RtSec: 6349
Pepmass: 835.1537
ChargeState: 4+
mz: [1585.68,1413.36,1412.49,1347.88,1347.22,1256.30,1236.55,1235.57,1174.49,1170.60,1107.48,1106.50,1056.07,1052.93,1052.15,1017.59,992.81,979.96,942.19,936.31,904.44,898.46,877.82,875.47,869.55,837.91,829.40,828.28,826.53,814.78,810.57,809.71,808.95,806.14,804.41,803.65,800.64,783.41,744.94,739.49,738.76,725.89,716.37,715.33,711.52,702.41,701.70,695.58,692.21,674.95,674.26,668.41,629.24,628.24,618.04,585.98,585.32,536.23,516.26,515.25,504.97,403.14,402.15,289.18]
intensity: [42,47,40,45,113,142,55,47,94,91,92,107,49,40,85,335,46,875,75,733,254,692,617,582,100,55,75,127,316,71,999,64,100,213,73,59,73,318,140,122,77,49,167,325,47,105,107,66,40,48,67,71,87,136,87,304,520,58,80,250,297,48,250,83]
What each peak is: 289.18 (y2); 402.15 (y3); 515.25 (y4); 628.24 (y5); 715.33 (y6); 828.28 (y7); 1106.50 (y9); 1235.57 (y10); 504.97 (b4++); 725.89 (b8++); 877.82 (b10++); 701.70 (b13+++); 1174.49 (b15++); 1412.49 (b19++); 1052.15 (b13++ or y17++); 403.14 (y3 M+1); 516.26 (y4 M+1); 716.37 (y6 M+1); 829.40 (y7 M+1); 1107.48 (y9 M+1)
Leading candidate: (tmt)-C(cam)C(cam)TK(tmt)PESERM(ox)PC(triox)TEDYLSLILNR [0.75]; else (tmt)-C(cam)C(cam)TK(tmt)PESERMP(ox)C(triox)TEDYLSLILNR [0.10]
The fragments leave the site open.
Protein: Albumin (ALB, P02769)
Measured neutral mass: 3336.586 Da

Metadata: The biological material was derived from Mus musculus. The study asks how loss of sacsin, the protein mutated in the inherited cerebellar ataxia ARSACS, causes cellular deficits. Sacsin knockout and wild type human SH-SY5Y cells and mouse primary cortical neurons were profiled by proteome, phosphoproteome, kinome and surfaceome analyses. The single run here is a TMT-multiplexed primary neuron proteome search result that combines both genotypes. Digestion enzyme: trypsin. MS/MS fragmentation: CID. MS2 resolution: low (0.5 m/z tolerance).